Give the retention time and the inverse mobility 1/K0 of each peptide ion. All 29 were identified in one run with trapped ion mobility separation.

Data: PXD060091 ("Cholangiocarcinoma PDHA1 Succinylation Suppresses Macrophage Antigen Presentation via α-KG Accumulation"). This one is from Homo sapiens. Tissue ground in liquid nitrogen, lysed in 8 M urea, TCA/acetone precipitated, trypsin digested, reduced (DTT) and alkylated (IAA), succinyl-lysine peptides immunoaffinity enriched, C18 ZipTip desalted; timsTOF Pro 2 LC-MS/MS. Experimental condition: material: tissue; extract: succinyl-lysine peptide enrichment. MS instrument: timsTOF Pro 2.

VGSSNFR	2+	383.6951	6.5	0.734
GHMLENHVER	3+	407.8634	5.8	0.735
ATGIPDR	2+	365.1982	7.4	0.712
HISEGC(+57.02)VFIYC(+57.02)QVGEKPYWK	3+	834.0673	36.0	1.038
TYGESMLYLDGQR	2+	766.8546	33.1	1.011
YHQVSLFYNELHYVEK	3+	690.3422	36.0	0.951
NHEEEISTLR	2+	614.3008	10.2	0.925
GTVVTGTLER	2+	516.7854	15.4	0.842
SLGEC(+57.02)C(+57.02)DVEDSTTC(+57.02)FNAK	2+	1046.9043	23.4	1.162
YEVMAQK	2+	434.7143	9.7	0.768
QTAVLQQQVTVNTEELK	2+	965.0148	30.6	1.116
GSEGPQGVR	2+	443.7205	5.7	0.767
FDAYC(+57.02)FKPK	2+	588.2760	21.2	0.911
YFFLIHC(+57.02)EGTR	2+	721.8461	35.0	1.030
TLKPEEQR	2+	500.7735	4.9	0.837
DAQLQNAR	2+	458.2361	5.9	0.774
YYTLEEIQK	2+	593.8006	26.0	0.882
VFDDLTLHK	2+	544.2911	24.2	0.862
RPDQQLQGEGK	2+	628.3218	5.6	0.898
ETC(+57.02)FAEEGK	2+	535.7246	8.6	0.841
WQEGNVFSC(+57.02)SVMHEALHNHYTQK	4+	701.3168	32.1	0.920
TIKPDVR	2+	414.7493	6.3	0.806
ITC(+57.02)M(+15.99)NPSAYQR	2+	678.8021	9.2	0.940
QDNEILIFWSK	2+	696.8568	51.0	0.968
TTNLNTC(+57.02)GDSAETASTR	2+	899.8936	9.1	1.086
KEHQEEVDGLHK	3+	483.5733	4.9	0.766
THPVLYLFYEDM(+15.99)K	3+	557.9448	40.6	0.776
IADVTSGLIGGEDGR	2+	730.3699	30.1	0.972
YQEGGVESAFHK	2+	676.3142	13.5	0.957